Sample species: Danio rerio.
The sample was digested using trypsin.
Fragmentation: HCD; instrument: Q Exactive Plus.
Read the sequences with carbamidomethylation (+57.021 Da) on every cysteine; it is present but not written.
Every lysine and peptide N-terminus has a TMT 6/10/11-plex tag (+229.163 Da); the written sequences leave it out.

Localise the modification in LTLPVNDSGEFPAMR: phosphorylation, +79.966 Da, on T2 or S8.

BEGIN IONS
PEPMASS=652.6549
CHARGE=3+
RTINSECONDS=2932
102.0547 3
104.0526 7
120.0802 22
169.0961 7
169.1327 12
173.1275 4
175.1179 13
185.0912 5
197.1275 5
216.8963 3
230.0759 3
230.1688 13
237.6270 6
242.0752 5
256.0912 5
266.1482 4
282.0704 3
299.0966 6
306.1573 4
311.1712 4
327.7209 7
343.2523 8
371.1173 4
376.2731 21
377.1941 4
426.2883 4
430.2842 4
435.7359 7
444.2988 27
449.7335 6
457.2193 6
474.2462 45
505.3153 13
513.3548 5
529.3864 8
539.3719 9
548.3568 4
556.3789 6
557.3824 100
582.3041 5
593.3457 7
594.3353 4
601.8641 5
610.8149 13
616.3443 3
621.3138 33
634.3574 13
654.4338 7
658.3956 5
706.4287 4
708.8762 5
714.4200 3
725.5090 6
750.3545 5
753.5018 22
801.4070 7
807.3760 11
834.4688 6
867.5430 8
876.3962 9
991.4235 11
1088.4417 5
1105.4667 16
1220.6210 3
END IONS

The modification must be on S8, not on T2, to fit b2 at 444.2988, b3 at 557.3824 and b5 at 753.5018. The site is S8: LTLPVNDS(ph)GEFPAMR.

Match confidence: firm, 99%
Identified fragments: 175.1179: y1 | 306.1573: y2 | 377.1941: y3 | 474.2462: y4 | 237.6270: y4^2+ | 621.3138: y5 | 750.3545: y6 | 807.3760: y7 | 343.2523: b1 | 444.2988: b2 | 557.3824: b3 | 654.4338: b4 | 753.5018: b5 | 867.5430: b6 | 457.2193: y4-NH3 | 876.3962: y8-H3PO4 | 991.4235: y9-H3PO4 | 1105.4667: y10-H3PO4 | 426.2883: b2-H2O | 539.3719: b3-H2O | 529.3864: a3 | 725.5090: a5 | 169.0961: internal PA | 169.1327: internal PV-CO | 197.1275: internal PV | 230.0759: internal ND | 311.1712: internal PVN | 102.0547: imm. E | 104.0526: imm. M | 120.0802: imm. F | 230.1688: tag ion